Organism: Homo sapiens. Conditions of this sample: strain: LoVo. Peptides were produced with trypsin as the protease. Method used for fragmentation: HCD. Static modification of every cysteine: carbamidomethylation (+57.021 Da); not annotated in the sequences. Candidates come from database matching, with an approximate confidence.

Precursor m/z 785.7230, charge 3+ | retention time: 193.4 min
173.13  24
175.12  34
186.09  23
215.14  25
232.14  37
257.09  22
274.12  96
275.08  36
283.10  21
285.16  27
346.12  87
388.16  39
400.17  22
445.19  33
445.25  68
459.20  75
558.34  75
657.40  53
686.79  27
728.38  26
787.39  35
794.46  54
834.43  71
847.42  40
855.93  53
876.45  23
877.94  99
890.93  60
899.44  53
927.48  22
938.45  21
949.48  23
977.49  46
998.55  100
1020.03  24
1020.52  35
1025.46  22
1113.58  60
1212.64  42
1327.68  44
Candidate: [+43.0058]-ICNAVSPDKDVDGFHVINVGR, probability 50% / ICNAVSPDK[+43.0058]DVDGFHVINVGR, probability 50%
Too few site-determining ions to place the modification firmly.
Organism: Homo sapiens
Precursor neutral mass: 2354.147 Da
Ion assignments (first sequence): 175.12 y1, 232.14 y2, 445.25 y4, 558.34 y5, 657.40 y6, 794.46 y7, 998.55 y9, 1113.58 y10, 1212.64 y11, 1327.68 y12, 728.38 y13++, 834.43 y15++, 877.94 y16++, 927.48 y17++, 186.09 NA internal, 275.08 CN internal, 285.16 NAV internal, 346.12 CNA internal, 445.19 CNAV internal